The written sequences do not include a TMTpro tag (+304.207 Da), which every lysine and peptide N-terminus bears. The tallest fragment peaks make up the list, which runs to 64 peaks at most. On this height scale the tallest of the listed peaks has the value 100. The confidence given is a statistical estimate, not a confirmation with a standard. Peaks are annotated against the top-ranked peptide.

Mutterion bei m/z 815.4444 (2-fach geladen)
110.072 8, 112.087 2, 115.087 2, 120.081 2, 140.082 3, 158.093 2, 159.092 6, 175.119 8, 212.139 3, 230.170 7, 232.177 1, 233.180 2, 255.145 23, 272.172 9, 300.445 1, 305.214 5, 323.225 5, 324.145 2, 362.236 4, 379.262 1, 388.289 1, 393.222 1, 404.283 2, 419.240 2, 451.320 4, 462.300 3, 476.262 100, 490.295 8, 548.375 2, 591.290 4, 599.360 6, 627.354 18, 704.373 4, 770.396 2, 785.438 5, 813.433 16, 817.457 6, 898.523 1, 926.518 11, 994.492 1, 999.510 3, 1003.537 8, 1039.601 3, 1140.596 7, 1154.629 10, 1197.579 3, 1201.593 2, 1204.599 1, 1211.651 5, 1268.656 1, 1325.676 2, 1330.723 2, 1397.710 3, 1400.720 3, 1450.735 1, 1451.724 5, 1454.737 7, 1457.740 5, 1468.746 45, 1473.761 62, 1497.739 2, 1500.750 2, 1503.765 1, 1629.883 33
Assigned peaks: 175.119 (y1); 272.172 (y2); 419.240 (y3); 476.262 (y4); 591.290 (y5); 704.373 (y6); 817.457 (y7); 1003.537 (y8); 1140.596 (y9); 1268.656 (y10); 362.236 (b1); 490.295 (b2); 627.354 (b3); 813.433 (b4); 926.518 (b5); 1039.601 (b6); 1154.629 (b7); 1211.651 (b8); 158.093 (y1-NH3); 255.145 (y2-NH3); 462.300 (a2); 599.360 (a3); 785.438 (a4); 898.523 (a5); 1629.883 (p); 324.145 (int. HW); 110.072 (immonium H); 112.087 (immonium R-NH3); 120.081 (immonium F); 159.092 (immonium W); 305.214 (cleaved tag)
Top candidate: GQHWLLDGFPR, 0.99
Modified residues: only the fixed ones; Formula: C70[13C]7H113N19[15N]2O18; Monoisotopic mass: 1628.8748 Da; Bonds covered: 10 of 10; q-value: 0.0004; Species: Homo sapiens; Measured neutral mass: 1628.874 Da

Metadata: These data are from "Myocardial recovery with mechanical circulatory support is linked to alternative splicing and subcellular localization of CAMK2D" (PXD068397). Origin (species): Homo sapiens. Cleaved with trypsin. The mass spectrometer used for acquisition was Q Exactive HF-X. Peaks come from MaxQuant's processed lists, in which most multiply charged fragments are given as 1+.